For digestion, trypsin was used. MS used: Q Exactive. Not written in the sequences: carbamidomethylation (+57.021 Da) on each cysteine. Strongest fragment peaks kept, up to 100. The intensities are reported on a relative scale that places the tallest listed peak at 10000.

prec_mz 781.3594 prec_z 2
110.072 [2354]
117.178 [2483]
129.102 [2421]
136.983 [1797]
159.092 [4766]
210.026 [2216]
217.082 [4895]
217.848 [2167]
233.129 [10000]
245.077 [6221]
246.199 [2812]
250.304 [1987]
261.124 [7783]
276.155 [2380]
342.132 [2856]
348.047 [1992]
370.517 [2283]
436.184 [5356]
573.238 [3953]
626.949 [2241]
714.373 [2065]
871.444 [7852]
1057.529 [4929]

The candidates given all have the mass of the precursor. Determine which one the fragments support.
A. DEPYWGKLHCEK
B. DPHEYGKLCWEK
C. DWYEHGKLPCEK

A = DEPYWGKLHCEK.

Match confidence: almost certain
Assigned peaks: 233.129 internal-PY-CO | 871.444 y7 | 261.124 internal-PY | 245.077 b2 | 436.184 y3 | 1057.529 y8 | 217.082 a2 | 159.092 immonium W | 573.238 y4 | 342.132 b3 | 129.102 y1-H2O | 276.155 y2 | 110.072 immonium H